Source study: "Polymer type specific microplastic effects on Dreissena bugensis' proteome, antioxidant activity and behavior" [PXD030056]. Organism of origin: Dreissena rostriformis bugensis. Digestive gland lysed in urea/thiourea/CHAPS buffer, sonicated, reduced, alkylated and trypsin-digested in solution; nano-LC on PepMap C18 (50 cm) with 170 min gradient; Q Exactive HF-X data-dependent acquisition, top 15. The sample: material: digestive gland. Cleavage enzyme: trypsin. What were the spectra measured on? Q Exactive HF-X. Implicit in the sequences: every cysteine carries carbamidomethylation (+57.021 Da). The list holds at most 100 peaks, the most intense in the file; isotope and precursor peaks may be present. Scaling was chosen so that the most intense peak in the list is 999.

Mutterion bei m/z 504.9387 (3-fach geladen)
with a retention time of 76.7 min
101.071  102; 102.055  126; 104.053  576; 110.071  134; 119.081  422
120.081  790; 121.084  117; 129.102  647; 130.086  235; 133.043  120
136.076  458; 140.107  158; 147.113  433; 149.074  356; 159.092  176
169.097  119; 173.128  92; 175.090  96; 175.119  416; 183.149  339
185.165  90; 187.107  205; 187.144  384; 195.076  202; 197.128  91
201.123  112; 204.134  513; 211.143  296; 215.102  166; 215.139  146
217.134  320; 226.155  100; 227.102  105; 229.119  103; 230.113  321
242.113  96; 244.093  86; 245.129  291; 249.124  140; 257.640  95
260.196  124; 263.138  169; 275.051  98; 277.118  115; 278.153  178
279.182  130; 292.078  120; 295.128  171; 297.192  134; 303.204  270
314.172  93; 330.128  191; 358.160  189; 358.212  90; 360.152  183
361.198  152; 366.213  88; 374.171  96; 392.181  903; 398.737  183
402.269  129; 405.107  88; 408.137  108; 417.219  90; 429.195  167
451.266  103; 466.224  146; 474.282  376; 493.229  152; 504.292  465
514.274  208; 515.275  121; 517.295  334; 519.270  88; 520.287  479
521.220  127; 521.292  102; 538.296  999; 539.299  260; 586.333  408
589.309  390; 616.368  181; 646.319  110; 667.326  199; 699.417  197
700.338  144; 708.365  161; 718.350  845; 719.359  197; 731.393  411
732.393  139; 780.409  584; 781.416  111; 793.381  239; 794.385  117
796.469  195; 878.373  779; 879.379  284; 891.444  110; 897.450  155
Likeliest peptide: KPAPGSPFDVDVVGK (very high)
Molecular formula: C69H109N17O21; Monoisotopic mass: 1511.7984 Da; Precursor mass error: -2.7 ppm; From protein: Uncharacterized protein (DPMN_118122, A0A9D4JN80); Stretches of unproven order: K1-P2, P4-G5, P7-F8
Assigned peaks: Imm-F (120.081); Imm-F iso1 (121.084); y1-H2O (129.102); y1-NH3 (130.086); y1 (147.113); y2-NH3 (187.107); y2 (204.134); b5-H2O++ (217.134); b2 (226.155); PGS internal (242.113); b3-H2O (279.182); b3 (297.192); y3 (303.204); VDV internal (314.172); DVD internal (330.128); y4 (402.269); DVDV internal (429.195); b5 (451.266); y5 (517.295); b6-H2O (520.287); b6-H2O iso1 (521.292); b6 (538.296); b6 iso1 (539.299); y6 (616.368); y7 (731.393); y7 iso1 (732.393); b9 (897.450)